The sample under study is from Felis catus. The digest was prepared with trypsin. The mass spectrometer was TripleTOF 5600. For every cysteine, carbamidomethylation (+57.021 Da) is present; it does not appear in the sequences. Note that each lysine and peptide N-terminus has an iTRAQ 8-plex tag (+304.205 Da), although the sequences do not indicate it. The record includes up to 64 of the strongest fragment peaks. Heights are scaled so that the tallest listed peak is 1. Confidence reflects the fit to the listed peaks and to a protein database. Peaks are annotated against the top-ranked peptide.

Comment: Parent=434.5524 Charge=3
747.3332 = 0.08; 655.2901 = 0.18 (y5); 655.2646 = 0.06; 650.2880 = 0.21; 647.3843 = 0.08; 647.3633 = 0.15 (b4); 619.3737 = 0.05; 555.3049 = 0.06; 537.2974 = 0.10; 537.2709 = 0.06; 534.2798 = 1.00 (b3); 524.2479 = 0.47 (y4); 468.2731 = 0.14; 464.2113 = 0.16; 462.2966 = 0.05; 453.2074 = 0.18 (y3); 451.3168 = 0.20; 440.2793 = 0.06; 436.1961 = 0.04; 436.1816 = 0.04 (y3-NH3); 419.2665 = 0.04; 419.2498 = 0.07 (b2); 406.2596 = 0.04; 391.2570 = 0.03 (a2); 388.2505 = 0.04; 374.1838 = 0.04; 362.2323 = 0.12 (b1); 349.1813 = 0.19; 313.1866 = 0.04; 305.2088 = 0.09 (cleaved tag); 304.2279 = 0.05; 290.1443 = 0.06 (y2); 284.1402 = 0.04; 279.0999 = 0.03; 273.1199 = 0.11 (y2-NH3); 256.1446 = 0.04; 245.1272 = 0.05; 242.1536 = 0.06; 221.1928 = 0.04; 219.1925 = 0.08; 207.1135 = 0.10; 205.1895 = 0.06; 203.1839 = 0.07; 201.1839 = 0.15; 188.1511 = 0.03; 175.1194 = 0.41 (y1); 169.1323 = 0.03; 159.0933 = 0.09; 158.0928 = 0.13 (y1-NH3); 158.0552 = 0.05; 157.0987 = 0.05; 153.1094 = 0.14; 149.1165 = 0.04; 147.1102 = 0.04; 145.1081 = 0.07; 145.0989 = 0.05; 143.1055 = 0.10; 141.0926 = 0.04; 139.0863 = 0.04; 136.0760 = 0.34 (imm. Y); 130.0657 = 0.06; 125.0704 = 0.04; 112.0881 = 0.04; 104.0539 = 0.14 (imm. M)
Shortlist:
1. GGDLMAYDR, probability 0.99
Mods: only the fixed ones; Elemental formula: C48[13C]7H88N15[15N]O18S; Calculated mass: 1300.6388 Da; Error: -2.7 ppm; Matched intensity: 51%; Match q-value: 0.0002; Source protein: Heterogeneous nuclear ribonucleoprotein K (HNRNPK, A0ABI7WK84); Protein positions: 317-325; Organism: Felis catus; Neutral mass: 1300.635 Da